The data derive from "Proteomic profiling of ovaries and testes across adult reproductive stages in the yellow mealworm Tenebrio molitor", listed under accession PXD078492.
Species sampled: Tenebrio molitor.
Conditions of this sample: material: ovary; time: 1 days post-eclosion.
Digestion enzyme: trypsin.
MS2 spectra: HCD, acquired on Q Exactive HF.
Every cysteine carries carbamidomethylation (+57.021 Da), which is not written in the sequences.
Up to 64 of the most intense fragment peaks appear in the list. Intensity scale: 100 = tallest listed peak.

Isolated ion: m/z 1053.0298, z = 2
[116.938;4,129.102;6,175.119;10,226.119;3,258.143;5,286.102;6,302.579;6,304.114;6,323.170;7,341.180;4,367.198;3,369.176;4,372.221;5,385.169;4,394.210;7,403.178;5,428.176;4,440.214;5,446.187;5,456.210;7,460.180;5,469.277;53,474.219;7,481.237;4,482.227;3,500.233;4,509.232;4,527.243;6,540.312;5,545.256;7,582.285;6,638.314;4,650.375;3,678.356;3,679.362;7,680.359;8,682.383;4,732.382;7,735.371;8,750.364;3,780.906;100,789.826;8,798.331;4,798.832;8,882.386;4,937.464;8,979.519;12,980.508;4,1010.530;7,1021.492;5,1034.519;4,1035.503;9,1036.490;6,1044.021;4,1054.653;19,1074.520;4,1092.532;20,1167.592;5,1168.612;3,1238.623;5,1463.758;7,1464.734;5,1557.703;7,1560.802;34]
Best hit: SSEVAAPPQASTPAEAAAPPQK 99%
Formula: C90H145N25O33; Theoretical neutral mass: 2104.0437 Da; Precursor error: +0.7 ppm; Explained intensity: 60%; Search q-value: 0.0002; Organism: Tenebrio molitor
Ions assigned: 129.102 -> y1-H2O, 226.119 -> internal PQ, 258.143 -> y2-NH3, 286.102 -> b3-H2O, 304.114 -> b3, 323.170 -> internal PPQ, 369.176 -> internal PAEA, 372.221 -> y3, 385.169 -> b4-H2O, 394.210 -> internal APPQ, 403.178 -> b4, 440.214 -> internal PAEAA, 456.210 -> b5-H2O, 469.277 -> y4, 474.219 -> b5, 481.237 -> internal PPQAS, 527.243 -> b6-H2O, 540.312 -> y5, 545.256 -> b6, 582.285 -> internal PPQAST, 682.383 -> y7, 732.382 -> y15 2+, 780.906 -> y16 2+, 979.519 -> y10, 1044.021 -> parent-H2O 2+, 1167.592 -> y12, 1238.623 -> y13, 1463.758 -> y15, 1560.802 -> y16